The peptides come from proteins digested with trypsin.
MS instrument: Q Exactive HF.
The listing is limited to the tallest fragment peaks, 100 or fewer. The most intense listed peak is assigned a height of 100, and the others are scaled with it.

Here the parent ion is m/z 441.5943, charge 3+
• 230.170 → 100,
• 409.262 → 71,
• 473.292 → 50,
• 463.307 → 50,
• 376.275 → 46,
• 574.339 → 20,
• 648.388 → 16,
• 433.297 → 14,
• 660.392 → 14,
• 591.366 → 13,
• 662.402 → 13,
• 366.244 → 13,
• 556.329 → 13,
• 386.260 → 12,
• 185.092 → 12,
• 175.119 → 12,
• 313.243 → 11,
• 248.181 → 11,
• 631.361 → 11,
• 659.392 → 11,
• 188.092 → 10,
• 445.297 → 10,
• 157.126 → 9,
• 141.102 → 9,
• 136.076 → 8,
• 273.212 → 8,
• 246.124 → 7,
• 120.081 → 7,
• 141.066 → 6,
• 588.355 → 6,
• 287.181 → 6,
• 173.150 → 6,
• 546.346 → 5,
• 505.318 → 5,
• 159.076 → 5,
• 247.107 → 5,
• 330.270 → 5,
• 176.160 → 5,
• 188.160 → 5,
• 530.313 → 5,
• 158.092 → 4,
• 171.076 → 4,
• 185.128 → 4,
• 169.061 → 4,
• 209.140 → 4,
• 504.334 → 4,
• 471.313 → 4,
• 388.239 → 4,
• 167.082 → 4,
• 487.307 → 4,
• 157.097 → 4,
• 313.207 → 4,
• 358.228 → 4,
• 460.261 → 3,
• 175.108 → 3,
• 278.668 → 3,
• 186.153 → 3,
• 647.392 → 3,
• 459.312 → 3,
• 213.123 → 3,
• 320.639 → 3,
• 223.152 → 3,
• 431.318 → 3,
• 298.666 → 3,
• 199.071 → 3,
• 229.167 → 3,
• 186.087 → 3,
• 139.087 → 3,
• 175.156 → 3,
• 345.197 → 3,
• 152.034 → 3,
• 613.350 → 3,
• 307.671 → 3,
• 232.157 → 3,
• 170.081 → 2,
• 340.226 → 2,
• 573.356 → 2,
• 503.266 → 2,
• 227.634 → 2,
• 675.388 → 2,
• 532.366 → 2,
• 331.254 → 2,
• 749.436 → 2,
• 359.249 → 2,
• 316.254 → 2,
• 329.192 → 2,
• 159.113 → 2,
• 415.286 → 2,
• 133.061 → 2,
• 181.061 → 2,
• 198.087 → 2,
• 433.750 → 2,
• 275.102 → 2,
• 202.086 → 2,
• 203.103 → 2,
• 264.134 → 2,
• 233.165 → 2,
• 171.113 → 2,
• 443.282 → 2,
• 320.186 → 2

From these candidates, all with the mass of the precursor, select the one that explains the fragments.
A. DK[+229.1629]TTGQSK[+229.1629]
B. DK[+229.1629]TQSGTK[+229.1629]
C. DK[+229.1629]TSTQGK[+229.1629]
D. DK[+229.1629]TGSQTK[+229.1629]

A, sequence DK[+229.1629]TTGQSK[+229.1629].

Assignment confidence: confident
Annotated peaks:
376.275  y1
463.307  y2
232.157  y2²⁺
591.366  y3
648.388  y4
749.436  y5
473.292  b2
574.339  b3
675.388  b4
359.249  y1-NH3
223.152  y2-H2O²⁺
573.356  y3-H2O
287.181  y3-H2O²⁺
631.361  y4-NH3
556.329  b3-H2O
278.668  b3-H2O²⁺
329.192  b4-H2O²⁺
445.297  a2
546.346  a3
647.392  a4
230.170  whole tag